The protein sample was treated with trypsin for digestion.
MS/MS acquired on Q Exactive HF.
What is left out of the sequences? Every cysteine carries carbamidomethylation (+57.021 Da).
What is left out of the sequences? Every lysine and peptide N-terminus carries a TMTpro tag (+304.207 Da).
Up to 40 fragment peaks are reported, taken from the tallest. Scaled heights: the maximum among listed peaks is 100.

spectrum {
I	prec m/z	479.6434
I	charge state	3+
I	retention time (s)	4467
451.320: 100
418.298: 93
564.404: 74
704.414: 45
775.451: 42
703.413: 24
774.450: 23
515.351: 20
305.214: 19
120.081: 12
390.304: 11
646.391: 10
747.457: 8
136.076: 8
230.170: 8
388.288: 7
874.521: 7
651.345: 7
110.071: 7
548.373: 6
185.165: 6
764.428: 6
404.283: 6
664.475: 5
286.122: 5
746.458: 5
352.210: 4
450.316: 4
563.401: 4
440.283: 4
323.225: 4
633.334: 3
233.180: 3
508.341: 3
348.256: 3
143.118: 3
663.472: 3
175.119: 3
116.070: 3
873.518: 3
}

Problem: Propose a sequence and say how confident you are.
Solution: LPMGAVIK [99%]

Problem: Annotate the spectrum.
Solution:
int(PMG): 286.122
cleaved tag: 305.214
a1: 390.304
b1: 418.298
y1: 451.320
b2: 515.351
y2: 564.404
b3: 646.391
y3: 663.472
b4: 703.413
a5: 746.458
b5: 774.450
b6: 873.518